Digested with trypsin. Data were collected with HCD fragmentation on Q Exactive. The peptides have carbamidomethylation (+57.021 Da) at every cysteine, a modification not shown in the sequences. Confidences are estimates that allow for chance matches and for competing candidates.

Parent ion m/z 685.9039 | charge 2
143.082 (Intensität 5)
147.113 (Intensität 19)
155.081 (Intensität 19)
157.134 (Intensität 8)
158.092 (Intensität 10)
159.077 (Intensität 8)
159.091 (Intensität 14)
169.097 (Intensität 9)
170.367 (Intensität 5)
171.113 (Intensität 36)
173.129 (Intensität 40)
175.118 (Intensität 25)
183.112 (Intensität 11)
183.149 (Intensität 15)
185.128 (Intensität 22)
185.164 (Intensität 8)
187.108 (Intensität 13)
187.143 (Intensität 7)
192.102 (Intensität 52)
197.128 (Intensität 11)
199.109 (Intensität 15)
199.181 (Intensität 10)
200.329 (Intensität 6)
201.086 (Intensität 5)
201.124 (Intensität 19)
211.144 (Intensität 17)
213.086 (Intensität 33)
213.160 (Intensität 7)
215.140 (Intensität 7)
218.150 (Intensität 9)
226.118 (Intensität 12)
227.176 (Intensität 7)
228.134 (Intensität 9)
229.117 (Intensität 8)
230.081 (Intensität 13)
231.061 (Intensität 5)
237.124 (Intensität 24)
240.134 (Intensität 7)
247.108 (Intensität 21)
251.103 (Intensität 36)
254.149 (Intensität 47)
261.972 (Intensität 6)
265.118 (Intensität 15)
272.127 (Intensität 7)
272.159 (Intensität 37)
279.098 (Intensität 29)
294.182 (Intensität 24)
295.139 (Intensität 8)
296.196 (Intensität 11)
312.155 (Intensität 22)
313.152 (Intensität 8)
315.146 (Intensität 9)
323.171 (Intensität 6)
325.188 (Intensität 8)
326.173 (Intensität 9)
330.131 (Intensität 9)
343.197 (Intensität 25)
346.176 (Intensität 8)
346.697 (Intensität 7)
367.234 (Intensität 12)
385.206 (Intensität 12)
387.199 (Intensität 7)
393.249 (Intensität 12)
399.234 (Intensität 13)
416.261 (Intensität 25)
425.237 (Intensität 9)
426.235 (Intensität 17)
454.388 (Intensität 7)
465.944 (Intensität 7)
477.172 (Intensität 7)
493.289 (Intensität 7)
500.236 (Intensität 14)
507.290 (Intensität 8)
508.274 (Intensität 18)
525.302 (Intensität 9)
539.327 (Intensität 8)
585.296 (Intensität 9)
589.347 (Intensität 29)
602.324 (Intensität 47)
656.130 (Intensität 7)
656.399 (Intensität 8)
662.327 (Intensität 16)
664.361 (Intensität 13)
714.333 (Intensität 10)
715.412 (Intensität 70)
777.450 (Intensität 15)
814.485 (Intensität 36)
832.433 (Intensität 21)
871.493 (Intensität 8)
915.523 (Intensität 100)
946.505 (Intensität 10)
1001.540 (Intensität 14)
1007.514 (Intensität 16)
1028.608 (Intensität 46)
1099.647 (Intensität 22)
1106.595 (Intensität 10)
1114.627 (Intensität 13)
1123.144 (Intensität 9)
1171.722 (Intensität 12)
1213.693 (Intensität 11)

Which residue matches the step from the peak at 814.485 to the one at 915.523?
A difference of 101.038 is observed; it matches threonine (T), residue mass 101.048.

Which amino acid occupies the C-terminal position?
Arginine, R.

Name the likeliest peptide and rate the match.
{"ASLALTVIGEAGLR": "99%"}

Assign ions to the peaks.
y1-17: 158.092
b2: 159.077
y1: 175.118
b3-18: 254.149
b3: 272.159
b4-18: 325.188
b4: 343.197
y4-17: 399.234
y4: 416.261
y6-17: 585.296
y6: 602.324
b7: 656.399
y7: 715.412
y8: 814.485
y9: 915.523
y10: 1028.608
y11: 1099.647
Probable co-eluting peptide: YTVDDLGVDVFK [z=2] - y1 147.113, b2 265.118, y2 294.182, y3 393.249, y4 508.274, y6 664.361, y7 777.450